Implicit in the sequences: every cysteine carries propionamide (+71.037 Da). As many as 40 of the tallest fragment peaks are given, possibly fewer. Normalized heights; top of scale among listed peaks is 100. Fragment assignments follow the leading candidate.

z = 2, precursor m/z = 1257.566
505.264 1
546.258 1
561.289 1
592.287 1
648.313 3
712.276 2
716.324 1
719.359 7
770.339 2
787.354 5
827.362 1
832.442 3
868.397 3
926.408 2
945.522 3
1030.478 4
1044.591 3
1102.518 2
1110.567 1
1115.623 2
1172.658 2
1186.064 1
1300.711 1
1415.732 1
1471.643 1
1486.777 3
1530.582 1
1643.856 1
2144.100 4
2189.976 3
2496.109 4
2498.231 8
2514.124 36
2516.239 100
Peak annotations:
- 868.397: y7
- 712.276: b6
- 2514.124: parent
Top candidate: SYSWGMAVNVYSTSITQETM[Oxidation]SR (prob. 60%)
Neutral mass: 2513.117 Da

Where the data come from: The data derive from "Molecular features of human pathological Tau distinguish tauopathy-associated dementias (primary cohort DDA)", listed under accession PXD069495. The biological material was derived from Homo sapiens. Conditions of this sample: material: cerebral cortex; clinical group: chronic traumatic encephalopathy; extract: sarkosyl-insoluble fraction. Proteins were subjected to digestion with trypsin. Acquired on timsTOF Pro.